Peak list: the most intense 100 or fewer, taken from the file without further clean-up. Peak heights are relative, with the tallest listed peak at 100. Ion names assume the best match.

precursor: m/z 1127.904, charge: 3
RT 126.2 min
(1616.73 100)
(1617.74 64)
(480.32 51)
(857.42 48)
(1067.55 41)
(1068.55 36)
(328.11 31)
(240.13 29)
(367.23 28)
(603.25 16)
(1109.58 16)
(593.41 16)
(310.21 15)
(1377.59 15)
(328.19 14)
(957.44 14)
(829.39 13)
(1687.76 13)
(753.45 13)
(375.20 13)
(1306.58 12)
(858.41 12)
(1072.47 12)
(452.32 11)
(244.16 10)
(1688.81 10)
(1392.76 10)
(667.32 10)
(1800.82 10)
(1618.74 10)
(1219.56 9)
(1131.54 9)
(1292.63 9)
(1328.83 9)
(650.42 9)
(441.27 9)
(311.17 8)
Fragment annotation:
y3 +AER	375.20
y7	829.39
y8 +Q	957.44
y9 +D	1072.47
y10 +F	1219.56
y11 +S	1306.58
y12 +A	1377.59
y15 +PAA	1616.73
y16 +A	1687.76
b3 +VVE	328.19
b4 +I	441.27
b8	753.45
internal-APA	240.13
internal-APAA	311.17
y15+i	1617.74
y15+2i	1618.74
Potential peptides:
1. VVEIAAGIVDDEGTVLLAPAAASFDQFSGYAER [90%]
Mods: none
Calculated mass: 3380.6776 Da
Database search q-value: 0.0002
Protein: UDP-N-acetylmuramoylalanine--D-glutamate ligase (murD, A0AAJ5VDN7)
Protein positions: 452-484

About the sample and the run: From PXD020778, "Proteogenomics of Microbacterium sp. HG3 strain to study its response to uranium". In terms of species, the sample is from Microbacterium sp. Sample conditions: strain: HG3. The protease used was trypsin. Run on Q Exactive HF.